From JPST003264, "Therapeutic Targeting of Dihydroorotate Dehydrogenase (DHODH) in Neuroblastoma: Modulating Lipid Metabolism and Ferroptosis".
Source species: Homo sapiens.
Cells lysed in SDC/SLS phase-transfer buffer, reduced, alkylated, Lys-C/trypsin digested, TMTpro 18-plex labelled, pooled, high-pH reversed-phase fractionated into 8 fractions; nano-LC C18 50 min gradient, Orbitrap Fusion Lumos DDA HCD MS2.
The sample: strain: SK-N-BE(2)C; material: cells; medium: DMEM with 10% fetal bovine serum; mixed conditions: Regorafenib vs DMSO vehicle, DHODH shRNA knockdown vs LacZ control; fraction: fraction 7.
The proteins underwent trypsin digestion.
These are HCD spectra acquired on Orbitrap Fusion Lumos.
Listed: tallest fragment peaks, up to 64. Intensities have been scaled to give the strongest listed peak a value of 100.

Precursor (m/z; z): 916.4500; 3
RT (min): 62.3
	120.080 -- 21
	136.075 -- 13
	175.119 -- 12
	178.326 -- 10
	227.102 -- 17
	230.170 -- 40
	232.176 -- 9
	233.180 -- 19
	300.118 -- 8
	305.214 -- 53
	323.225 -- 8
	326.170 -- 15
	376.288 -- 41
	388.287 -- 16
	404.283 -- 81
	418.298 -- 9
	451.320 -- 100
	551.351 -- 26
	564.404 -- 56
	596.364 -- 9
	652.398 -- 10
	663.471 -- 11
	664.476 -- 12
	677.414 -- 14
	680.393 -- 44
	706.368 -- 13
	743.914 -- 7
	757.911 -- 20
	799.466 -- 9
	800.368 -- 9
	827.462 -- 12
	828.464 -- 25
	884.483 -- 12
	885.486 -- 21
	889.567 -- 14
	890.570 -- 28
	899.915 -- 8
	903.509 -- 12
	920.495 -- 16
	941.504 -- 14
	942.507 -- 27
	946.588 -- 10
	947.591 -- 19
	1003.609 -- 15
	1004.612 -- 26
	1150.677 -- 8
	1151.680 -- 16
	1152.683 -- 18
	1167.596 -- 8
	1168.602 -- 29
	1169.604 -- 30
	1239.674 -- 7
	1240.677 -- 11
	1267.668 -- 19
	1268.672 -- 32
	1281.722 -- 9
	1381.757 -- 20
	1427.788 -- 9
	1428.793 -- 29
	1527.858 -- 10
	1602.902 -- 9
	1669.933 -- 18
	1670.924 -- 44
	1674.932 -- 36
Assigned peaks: 305.214: tag ion | 120.080: immonium F | 885.486: b6-H2O | 677.414: b4 | 136.075: immonium Y | 903.509: b6 | 175.119: y1 | 800.368: y5
Peptide: [+304.2071]-TLGTPEFVTATEC[+57.0215]VHYFEWR
How sure: 60%
Lower-ranked matches: none in contention
Observed mass: 2746.328 Da